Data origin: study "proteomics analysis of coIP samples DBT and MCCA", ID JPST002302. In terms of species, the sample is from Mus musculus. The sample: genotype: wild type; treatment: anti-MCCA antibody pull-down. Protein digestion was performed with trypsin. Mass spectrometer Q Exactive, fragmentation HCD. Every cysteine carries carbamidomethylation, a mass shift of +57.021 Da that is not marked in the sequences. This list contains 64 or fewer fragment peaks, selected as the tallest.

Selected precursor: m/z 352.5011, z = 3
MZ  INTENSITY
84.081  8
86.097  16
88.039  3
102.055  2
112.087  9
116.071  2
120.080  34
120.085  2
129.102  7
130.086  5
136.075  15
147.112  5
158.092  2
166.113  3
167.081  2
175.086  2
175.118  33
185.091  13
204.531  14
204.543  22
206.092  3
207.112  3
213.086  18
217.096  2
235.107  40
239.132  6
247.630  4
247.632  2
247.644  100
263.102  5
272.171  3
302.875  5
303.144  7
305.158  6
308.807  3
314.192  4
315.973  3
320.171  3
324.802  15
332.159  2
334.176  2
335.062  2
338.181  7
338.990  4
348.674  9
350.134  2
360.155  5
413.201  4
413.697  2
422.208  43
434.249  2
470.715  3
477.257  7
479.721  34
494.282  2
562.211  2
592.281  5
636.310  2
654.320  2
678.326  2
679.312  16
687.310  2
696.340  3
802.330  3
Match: PDFSDYRR
Estimated probability: 99%
Matched intensity: 73%; Cleavages seen: 7 of 7; Protein match: Cytochrome b-c1 complex subunit Rieske, mitochondrial (Uqcrfs1, Q9CR68); Protein positions: 86-93; Termini: one end was not made by the enzyme; Order not fixed by the main ion series: none
Matched peaks:
- 88.039: Imm-D
- 112.087: Imm-R-17
- 120.080: Imm-F
- 136.075: Imm-Y
- 158.092: y1-17
- 166.113: y2^2
- 175.118: y1
- 185.091: a2
- 207.112: internal FS-28
- 213.086: b2
- 217.096: internal FS-18
- 235.107: internal FS
- 239.132: y3-17^2
- 247.644: y3^2
- 263.102: internal DF
- 305.158: y4^2
- 314.192: y2-17
- 320.171: internal YR
- 332.159: a3
- 348.674: y5^2
- 350.134: internal DFS
- 360.155: b3
- 413.201: y6-18^2
- 413.697: y6-17^2
- 422.208: y6^2
- 470.715: y7-18^2
- 477.257: y3-17
- 479.721: y7^2
- 494.282: y3
- 562.211: b5
- 592.281: y4-17
- 678.326: y5-18
- 679.312: y5-17
- 696.340: y5